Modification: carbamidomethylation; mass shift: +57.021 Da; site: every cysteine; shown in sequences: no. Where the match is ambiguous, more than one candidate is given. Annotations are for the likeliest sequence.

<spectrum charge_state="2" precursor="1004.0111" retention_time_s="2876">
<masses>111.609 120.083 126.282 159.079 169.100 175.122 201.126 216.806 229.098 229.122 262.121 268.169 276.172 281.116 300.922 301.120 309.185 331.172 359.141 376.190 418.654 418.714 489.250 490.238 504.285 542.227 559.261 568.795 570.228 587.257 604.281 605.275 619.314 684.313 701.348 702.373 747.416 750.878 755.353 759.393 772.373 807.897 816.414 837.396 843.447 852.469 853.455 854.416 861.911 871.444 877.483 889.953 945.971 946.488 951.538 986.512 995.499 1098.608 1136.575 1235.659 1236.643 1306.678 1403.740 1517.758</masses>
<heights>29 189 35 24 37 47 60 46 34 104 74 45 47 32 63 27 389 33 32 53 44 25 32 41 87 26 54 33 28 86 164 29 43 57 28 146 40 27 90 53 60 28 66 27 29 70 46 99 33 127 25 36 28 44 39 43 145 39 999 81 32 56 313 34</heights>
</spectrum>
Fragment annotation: 175.122 is y_1 +R; 276.172 is y_2 +T; 504.285 is y_4 +EV; 619.314 is y_5 +D; 747.416 is y_6 +K; 1136.575 is y_9 +PYE; 568.795 is y_9(2+); 1306.678 is y_11 +AV; 1403.740 is y_12 +P; 702.373 is y_12(2+); 759.393 is y_13(2+) +N; 816.414 is y_14(2+) +N; 889.953 is y_15(2+) +F; 946.488 is y_16(2+) +L; 229.122 is b_2 +DL; 376.190 is b_3 +F; 490.238 is b_4 +N; 604.281 is b_5 +N; 772.373 is b_7 +PA; 871.444 is b_8 +V; 750.878 is y_13-NH3(2+); 807.897 is y_14-NH3(2+); 587.257 is b_5-NH3; 684.313 is b_6-NH3; 755.353 is b_7-NH3; 854.416 is b_8-NH3; 201.126 is a_2; 843.447 is a_8; 995.499 is precursor-NH3(2+); 169.100 is int. PA; 229.098 is int. NN; 262.121 is int. FN; 268.169 is int. PAV; 489.250 is int. LFNN; 120.083 is F immonium
Best match: DLFNNPAVPYEKDEVTR
Est. probability: 0.99
Molecular formula: C89H135N23O30; Calculated monoisotopic mass: 2005.9745 Da; Precursor mass error: +16.5 ppm; Cleavages seen: 13 of 16; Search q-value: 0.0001; Protein match: Ethanolamine ammonia-lyase large subunit (eutB, A0A1D2LK93); Protein positions: 58-74; Observed mass: 2006.008 Da; Residues the ladder does not order: P9-E11, E14-V15

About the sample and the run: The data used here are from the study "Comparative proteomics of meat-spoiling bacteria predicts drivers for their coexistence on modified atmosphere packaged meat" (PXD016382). The digestion used trypsin. The mass spectrometer used was Q Exactive HF-X, with HCD as the fragmentation method.